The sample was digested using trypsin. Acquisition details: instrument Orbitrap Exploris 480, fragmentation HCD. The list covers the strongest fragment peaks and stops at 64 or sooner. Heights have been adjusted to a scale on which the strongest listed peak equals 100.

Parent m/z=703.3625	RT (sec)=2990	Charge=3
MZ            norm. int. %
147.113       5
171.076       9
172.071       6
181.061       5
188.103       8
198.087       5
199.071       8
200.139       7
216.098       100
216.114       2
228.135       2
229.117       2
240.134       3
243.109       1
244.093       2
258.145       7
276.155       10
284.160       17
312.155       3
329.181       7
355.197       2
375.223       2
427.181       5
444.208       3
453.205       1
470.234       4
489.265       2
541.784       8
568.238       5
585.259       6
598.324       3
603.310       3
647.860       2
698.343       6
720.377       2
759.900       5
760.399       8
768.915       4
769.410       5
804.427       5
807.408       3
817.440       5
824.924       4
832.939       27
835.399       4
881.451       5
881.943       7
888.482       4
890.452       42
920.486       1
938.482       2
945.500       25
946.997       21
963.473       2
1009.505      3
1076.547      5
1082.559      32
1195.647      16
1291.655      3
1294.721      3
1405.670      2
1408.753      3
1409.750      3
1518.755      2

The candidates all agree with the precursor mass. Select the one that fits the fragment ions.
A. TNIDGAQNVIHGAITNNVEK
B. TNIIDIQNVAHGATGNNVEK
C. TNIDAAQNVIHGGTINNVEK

Choice A (TNIDGAQNVIHGAITNNVEK). Series b and y, matched ions: 23 for A, 9 for B and 13 for C.

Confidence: almost certain, 99%
Matched peaks: y(1) (147.113) | a(2) (188.103) | b(2)-H2O (198.087) | b(2)-NH3 (199.071) | int. NI-CO (200.139) | b(2) (216.098) | int. NI (228.135) | int. ID (229.117) | int. QN (243.109) | int. DGA (244.093) | y(2)-H2O (258.145) | y(2) (276.155) | b(3)-NH3 (312.155) | b(3) (329.181) | y(3) (375.223) | b(4)-NH3 (427.181) | b(4) (444.208) | y(4) (489.265) | y(10)^2+ (541.784) | y(11)^2+ (598.324) | y(5) (603.310) | y(12)^2+ (647.860) | y(14)-H2O^2+ (759.900) | y(14)-NH3^2+ (760.399) | y(14)^2+ (768.915) | y(14)^2+ isotope (769.410) | y(15)^2+ (804.427) | y(7) (817.440) | y(16)^2+ (832.939) | y(17)-H2O^2+ (881.451) | y(17)-NH3^2+ (881.943) | y(8) (888.482) | y(17)^2+ (890.452) | y(18)-NH3^2+ (938.482) | y(9) (945.500) | y(18)^2+ (946.997) | y(10) (1082.559) | y(11) (1195.647) | y(12) (1294.721) | y(13) (1408.753) | y(13) isotope (1409.750)